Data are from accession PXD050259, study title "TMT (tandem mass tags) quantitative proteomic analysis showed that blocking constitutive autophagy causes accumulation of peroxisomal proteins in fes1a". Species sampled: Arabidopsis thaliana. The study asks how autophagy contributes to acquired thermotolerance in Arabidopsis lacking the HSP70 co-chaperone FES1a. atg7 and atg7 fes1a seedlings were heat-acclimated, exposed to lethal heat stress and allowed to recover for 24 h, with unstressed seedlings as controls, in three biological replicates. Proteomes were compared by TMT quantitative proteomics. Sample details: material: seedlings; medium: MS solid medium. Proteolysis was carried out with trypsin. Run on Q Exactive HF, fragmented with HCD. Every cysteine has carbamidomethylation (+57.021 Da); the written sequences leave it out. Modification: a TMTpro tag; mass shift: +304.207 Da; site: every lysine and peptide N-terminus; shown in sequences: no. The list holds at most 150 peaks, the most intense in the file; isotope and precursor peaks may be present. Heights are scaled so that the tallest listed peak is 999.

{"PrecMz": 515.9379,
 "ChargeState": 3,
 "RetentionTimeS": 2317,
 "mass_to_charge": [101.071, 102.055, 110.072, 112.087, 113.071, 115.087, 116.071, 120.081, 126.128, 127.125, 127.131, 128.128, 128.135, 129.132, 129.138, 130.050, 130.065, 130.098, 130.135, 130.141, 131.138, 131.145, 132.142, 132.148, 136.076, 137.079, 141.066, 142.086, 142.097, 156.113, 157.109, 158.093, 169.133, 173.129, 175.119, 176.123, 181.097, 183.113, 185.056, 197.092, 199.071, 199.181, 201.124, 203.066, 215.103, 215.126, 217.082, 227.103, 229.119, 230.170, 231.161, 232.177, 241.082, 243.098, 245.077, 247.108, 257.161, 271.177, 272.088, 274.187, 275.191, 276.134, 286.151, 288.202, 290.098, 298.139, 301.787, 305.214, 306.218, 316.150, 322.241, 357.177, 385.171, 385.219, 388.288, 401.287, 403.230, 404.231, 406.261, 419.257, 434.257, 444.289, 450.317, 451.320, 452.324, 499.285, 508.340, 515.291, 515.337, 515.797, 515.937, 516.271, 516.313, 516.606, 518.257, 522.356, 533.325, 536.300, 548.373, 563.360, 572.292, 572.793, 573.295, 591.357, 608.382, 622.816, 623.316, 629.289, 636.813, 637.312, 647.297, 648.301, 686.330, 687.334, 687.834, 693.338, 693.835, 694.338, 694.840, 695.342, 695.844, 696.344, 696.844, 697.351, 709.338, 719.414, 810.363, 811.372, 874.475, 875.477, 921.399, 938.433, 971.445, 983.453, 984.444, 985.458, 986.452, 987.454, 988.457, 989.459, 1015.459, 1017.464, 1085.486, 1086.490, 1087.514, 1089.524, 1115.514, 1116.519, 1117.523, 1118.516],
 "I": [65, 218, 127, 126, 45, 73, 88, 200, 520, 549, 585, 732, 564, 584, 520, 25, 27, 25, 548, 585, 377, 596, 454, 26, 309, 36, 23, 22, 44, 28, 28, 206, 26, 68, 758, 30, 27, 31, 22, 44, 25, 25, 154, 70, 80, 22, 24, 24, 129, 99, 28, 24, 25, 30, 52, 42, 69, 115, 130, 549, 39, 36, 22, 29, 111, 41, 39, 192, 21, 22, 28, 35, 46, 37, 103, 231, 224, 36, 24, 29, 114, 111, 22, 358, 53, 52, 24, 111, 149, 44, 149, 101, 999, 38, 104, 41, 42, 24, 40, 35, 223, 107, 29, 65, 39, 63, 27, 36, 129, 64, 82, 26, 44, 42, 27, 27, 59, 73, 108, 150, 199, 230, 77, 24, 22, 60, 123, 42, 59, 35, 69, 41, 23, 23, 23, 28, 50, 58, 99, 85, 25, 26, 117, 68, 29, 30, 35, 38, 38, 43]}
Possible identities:
1. RFQYEDEVR (very strong, 99%)
Modifications: only the fixed ones | Theoretical neutral mass: 1544.7908 Da | Share of listed intensity explained: 63% | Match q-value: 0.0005 | Observed mass: 1544.792 Da
What each peak is: y1 = 175.12 | reporter = 128.13 | reporter = 131.15 | reporter = 127.13 | reporter = 130.14 | reporter = 129.13 | reporter = 128.14 | reporter = 127.13 | y2 = 274.19 | reporter = 130.14 | reporter = 126.13 | reporter = 129.14 | reporter = 132.14 | reporter = 131.14 | imm(Y) = 136.08 | y3 = 403.23 | b6^2+ = 572.29 | imm(E) = 102.06 | y1-NH3 = 158.09 | imm(F) = 120.08 | tag ion = 305.21 | parent^3+ = 515.94 | b7^2+ = 636.81 | imm(R-NH3) = 112.09 | y6 = 810.36 | y8 = 1085.49 | b6^2+ 13C = 572.79 | y4 = 518.26 | parent^3+ 13C = 516.27 | y5 = 647.30 | y2-NH3 = 257.16 | y7-NH3 = 921.40 | y8 13C = 1086.49 | b2-NH3 = 591.36 | imm(Q) = 101.07 | b7^2+ 13C = 637.31 | b3-NH3 = 719.41 | y6 13C = 811.37 | y2 13C = 275.19 | b2 = 608.38 | parent^3+ 13C2 = 516.61 | y3-H2O = 385.22 | y5-H2O = 629.29 | y3 13C = 404.23 | imm(Y) 13C = 137.08 | y1 13C = 176.12 | b6^2+ 13C2 = 573.30 | y1-H2O = 157.11 | b1^2+ = 231.16 | y5 13C = 648.30 | reporter = 132.15 | tag ion 13C = 306.22